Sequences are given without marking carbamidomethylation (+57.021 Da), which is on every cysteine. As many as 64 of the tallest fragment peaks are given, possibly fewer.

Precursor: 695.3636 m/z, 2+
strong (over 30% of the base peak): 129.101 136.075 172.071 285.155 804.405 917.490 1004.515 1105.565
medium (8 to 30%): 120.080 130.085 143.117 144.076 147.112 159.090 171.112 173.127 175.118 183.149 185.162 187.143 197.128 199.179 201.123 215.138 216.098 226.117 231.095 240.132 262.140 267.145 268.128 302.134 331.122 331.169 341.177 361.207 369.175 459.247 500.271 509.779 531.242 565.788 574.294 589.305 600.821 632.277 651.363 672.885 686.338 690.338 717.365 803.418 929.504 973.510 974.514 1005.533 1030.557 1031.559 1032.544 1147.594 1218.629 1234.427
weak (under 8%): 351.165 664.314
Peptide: NGLTSISQDIVDK
Posterior probability: 0.99
Competing matches: none close
Modified residues: none
Calculated mass: 1388.7147 Da
Error: -1.5 ppm
From protein: Centromere/kinetochore protein zw10 homolog (czw-1, Q19642)
Protein's organism: Caenorhabditis elegans
Ions assigned:
129.101 → y1-H2O
130.085 → y1-NH3
143.117 → int. GL-CO
144.076 → a2
147.112 → y1
171.112 → int. GL
172.071 → b2
173.127 → int. SI-CO
187.143 → int. LT-CO
197.128 → int. LT-H2O
201.123 → int. SI
215.138 → int. LT
216.098 → int. SQ
262.140 → y2
267.145 → b3-H2O
268.128 → b3-NH3
285.155 → b3
331.122 → int. SQD
361.207 → y3
369.175 → b4-NH3
459.247 → y8++
600.821 → y11-H2O++
717.365 → y6
804.405 → y7
917.490 → y8
1004.515 → y9
1105.565 → y10

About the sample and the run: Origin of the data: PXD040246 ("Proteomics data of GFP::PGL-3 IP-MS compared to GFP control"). Organism(s): Caenorhabditis elegans. Sample conditions: material: embryos; treatment: heat stress (26 °C); extract: GFP-Trap immunoprecipitation. enzyme=trypsin. The mass spectrometer used was Orbitrap Exploris 480, with HCD as the fragmentation method.